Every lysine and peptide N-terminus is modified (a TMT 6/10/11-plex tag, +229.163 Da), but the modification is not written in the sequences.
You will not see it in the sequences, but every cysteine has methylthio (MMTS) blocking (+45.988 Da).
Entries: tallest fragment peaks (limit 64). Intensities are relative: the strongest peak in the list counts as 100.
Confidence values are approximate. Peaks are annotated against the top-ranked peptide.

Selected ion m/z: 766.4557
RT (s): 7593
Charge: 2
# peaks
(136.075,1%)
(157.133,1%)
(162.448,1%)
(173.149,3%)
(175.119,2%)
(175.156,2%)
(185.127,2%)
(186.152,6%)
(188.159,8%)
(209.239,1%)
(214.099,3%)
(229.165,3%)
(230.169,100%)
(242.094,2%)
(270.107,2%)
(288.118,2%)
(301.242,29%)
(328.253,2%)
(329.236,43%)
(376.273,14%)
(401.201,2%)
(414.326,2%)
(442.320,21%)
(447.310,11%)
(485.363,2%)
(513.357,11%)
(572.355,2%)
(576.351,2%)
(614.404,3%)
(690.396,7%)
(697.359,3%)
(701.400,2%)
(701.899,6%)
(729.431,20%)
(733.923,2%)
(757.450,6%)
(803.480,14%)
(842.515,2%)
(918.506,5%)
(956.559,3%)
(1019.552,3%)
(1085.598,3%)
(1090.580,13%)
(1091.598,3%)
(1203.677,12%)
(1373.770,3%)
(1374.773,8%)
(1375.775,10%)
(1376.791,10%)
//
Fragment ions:
376.27  y1 +K
447.31  y2 +A
576.35  y3 +E
690.40  y4 +N
803.48  y5 +I
918.51  y6 +D
1019.55  y7 +T
1090.58  y8 +A
1203.68  y9 +I
329.24  b1 +V
442.32  b2 +I
513.36  b3 +A
614.40  b4 +T
729.43  b5 +D
842.52  b6 +I
956.56  b7 +N
1085.60  b8 +E
301.24  a1
414.33  a2
485.36  a3
757.45  precursor-H2O++
157.13  internal IA-CO
185.13  internal IA
270.11  internal ATD-H2O
288.12  internal ATD
401.20  internal IATD
230.17  tag ion
Call: VIATDINEAK
Estimated probability: 99%
Modified residues: only the fixed ones
Precursor mass error: -3.6 ppm
Bond coverage: 9 of 9
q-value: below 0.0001
Source protein: Dehydrogenase/reductase SDR family member 6 (Bdh2, D4A1J4)
Location: 33-42
Protein's organism: Rattus norvegicus
Measured neutral mass: 1530.897 Da
Residues the ladder does not order: none

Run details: The study's record names Mus musculus and Rattus norvegicus. Digestion of the proteins employed trypsin. Note that the instrument was Q Exactive HF.